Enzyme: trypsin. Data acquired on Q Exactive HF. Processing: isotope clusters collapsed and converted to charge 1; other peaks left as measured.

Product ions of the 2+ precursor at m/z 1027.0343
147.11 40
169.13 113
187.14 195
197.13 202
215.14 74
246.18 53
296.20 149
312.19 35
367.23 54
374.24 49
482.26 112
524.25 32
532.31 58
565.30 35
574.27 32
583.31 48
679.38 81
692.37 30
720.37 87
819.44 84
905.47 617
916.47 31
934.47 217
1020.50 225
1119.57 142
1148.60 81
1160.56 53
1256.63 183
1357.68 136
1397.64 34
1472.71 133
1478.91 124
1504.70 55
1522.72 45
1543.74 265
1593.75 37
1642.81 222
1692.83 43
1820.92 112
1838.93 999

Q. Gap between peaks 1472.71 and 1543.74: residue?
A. For a gap of 71.03, the match is alanine (A), with residue mass 71.04.

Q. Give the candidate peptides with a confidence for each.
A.
1. TIPVVADTHVDPEFGTGAVK (99%)

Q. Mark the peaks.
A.
y1	147.11
a2	187.14
b2-H2O	197.13
b2	215.14
y2	246.18
int PVV	296.20
b3	312.19
int PVVA	367.23
y4	374.24
int PVVAD	482.26
y6	532.31
int PVVADT	583.31
y7	679.38
y9	905.47
y10	1020.50
y11	1119.57
b11	1148.60
y12	1256.63
y13	1357.68
y14	1472.71
y15	1543.74
y16	1642.81
y18-H2O	1820.92
y18	1838.93

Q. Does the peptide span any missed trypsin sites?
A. Missed cleavages: none.

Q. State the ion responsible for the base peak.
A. The peak at m/z 1838.93 belongs to y18, i.e. the last 18 residues (PVVADTHVDPEFGTGAVK), charge 1+.

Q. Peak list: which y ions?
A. y1, y2, y4, y6, y7, y9, y10, y11, y12, y13, y14, y15, y16 and y18.